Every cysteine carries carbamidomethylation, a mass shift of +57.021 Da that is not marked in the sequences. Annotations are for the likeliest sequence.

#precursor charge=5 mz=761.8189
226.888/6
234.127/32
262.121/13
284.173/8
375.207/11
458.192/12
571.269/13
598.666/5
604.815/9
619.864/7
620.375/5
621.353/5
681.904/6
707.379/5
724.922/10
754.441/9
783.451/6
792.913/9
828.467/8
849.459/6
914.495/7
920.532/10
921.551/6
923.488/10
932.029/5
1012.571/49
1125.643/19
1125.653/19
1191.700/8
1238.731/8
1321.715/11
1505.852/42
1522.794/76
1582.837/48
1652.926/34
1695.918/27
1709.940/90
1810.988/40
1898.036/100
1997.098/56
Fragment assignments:
ion	m/z
a2	234.127
b2	262.121
y2	284.173
b3	375.207
internal LNDD	458.192
b11²⁺	619.864
y14²⁺	724.922
y8	920.532
b9	1012.571
b10	1125.643
y11	1191.700
b11	1238.731
y15	1505.852
b14	1582.837
y16	1652.926
b15	1695.918
y17	1709.940
y18	1810.988
y19	1898.036
y20	1997.098
Possible peptides:
1) NFLGRPVEVLLNDDLIVSTGFGSGLATVHVTTVVHK 90%
Chemical formula: C172H278N46O51; Calculated monoisotopic mass: 3804.0574 Da; Precursor error: +0.2 ppm; Cleavages seen: 17 of 35; Protein's organism: Homo sapiens; Measured neutral mass: 3804.058 Da

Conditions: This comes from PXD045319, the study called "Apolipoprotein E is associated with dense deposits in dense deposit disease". The sample material stems from Homo sapiens. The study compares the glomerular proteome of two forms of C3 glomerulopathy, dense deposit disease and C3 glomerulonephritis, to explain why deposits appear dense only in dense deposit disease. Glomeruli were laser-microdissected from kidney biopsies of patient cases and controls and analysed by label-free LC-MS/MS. The sample: material: laser-microdissected glomeruli (FFPE kidney biopsy); clinical group: C3 glomerulonephritis. Proteins were subjected to digestion with trypsin.